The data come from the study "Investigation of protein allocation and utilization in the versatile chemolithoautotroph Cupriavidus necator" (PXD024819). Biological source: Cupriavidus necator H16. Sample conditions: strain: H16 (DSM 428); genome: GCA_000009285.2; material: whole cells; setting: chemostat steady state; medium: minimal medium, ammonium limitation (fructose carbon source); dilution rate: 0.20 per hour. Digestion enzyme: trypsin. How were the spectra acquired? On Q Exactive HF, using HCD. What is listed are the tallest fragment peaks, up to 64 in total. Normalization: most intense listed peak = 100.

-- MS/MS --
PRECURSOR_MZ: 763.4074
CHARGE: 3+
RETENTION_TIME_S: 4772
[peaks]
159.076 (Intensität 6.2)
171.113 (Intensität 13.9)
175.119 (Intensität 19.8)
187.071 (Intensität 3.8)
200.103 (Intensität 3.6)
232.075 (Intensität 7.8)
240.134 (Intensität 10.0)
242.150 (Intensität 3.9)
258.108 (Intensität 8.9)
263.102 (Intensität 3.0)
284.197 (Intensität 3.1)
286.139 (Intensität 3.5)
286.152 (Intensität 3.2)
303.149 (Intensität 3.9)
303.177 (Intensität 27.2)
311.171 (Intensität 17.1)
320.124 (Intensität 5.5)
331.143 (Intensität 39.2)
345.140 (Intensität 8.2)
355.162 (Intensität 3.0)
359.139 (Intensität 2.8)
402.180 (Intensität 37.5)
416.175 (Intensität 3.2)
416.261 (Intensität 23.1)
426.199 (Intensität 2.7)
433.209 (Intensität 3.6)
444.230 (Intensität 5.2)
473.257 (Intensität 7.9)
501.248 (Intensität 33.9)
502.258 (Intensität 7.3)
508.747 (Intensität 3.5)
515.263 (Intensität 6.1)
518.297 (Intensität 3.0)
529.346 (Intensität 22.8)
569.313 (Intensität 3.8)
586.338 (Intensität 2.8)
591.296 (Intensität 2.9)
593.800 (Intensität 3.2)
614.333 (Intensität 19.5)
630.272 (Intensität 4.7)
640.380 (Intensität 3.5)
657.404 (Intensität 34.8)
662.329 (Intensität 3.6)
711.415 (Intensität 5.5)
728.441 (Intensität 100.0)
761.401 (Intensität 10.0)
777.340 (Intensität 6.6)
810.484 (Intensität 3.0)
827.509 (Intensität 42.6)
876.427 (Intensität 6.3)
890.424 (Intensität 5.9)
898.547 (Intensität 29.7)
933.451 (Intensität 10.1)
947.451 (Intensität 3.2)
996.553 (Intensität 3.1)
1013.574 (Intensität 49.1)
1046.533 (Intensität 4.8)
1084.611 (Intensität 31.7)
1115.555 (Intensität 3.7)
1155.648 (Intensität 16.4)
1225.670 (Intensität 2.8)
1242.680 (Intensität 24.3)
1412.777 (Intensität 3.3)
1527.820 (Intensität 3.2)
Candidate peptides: {"AVC(cam)AVLFDGLSAADAVAQLLQR": 0.99}
Theoretical neutral mass: 2287.1995 Da; Bond coverage: 20 of 21; Order not shown by the fragments: A1-V2
Interpreted peaks:
159.08  internal-SA
171.11  b2
175.12  y1
187.07  internal-AD
200.10  internal-AQ
232.08  internal-C(cam)A
242.15  internal-QL
258.11  internal-AAD
263.10  internal-FD
284.20  internal-AVL
286.14  internal-DGL
286.15  y2-NH3
303.15  a3
303.18  y2
320.12  internal-FDG
331.14  b3
345.14  internal-SAAD
402.18  b4
416.26  y3
433.21  internal-LFDG
444.23  internal-C(cam)AVL
473.26  a5
501.25  b5
529.35  y4
586.34  a6
614.33  b6
640.38  y5-NH3
657.40  y5
711.42  y6-NH3
728.44  y6
761.40  b7
810.48  y7-NH3
827.51  y7
876.43  b8
898.55  y8
933.45  b9
996.55  y9-NH3
1013.57  y9
1046.53  b10
1084.61  y10
1115.56  b11-H2O
1155.65  y11
1242.68  y12
1412.78  y14
1527.82  y15